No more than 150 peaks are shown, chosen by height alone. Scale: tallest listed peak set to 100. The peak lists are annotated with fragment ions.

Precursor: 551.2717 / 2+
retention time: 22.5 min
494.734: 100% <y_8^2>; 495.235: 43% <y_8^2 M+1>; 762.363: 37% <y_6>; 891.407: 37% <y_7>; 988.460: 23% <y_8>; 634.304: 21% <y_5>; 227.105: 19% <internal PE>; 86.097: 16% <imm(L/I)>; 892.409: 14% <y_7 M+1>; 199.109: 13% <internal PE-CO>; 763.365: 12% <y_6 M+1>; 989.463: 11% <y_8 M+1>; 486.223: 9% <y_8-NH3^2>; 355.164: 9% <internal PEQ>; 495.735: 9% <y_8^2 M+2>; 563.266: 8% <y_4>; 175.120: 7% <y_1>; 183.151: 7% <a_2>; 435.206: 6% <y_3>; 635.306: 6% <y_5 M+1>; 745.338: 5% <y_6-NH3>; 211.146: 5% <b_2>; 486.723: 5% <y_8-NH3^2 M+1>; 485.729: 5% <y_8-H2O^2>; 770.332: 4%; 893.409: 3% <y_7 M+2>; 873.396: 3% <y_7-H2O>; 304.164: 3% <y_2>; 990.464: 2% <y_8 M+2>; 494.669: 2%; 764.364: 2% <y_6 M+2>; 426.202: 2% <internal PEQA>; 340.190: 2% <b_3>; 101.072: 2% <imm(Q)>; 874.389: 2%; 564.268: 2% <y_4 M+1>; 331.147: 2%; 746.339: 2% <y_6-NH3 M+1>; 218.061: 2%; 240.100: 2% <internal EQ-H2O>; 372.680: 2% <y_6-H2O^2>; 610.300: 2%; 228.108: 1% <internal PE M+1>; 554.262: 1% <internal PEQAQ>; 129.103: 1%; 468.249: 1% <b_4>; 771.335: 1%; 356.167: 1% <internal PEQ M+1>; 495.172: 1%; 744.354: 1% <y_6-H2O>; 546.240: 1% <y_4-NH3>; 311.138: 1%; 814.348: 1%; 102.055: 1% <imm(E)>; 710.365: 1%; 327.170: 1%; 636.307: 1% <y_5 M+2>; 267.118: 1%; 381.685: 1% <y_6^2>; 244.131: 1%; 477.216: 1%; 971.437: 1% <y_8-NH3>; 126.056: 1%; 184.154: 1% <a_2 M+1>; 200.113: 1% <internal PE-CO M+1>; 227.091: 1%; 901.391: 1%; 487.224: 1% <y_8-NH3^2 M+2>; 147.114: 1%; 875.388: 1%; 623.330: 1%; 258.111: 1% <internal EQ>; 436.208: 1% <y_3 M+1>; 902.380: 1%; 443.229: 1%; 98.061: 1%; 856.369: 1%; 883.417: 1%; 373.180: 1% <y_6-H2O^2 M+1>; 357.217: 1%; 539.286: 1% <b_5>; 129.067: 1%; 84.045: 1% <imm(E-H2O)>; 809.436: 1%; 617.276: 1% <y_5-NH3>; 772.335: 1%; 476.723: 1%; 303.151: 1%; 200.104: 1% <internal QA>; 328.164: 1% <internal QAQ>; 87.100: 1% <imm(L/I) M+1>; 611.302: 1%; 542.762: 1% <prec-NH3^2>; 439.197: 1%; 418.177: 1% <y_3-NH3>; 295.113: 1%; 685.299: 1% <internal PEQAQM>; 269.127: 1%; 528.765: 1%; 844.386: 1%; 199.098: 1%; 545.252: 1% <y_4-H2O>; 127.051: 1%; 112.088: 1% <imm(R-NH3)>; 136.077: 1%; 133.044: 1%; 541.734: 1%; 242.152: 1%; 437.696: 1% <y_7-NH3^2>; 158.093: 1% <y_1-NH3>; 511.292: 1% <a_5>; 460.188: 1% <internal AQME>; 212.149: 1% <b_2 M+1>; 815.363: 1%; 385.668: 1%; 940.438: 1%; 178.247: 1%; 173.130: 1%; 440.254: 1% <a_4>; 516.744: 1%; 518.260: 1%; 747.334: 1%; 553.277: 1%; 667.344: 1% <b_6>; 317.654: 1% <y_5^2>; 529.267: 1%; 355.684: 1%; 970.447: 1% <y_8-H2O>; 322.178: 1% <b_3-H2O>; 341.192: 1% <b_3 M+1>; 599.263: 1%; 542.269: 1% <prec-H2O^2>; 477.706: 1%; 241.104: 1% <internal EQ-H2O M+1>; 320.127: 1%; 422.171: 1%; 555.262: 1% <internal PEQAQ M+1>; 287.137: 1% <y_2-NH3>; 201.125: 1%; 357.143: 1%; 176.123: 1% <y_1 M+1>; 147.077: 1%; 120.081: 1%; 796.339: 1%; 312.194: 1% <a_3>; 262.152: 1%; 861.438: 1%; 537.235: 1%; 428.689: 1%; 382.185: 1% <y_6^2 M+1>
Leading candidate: IPEQAQMER
Probability: 99%
Also possible: none found
Modifications: none | Formula: C45H76N14O16S | Mass error: +0.4 ppm | Explained intensity: 90% | Bond coverage: 8 of 8 | Measured neutral mass: 1100.529 Da | Stretches of unproven order: none
Apparently also in the isolation window: C(cam)GIC(cam)GGYASR, 2+, precursor 550.73. Ions: b_2 218.061, y_2 262.152, b_3 331.147, y_5 553.277, y_6 610.300, y_7 770.332, y_8 883.417, y_9 940.438

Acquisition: This one is from Prevotella intermedia ATCC 25611 = DSM 20706. The sample: strain: ATCC 25611. Protease: trypsin. The instrument was Orbitrap Fusion Lumos.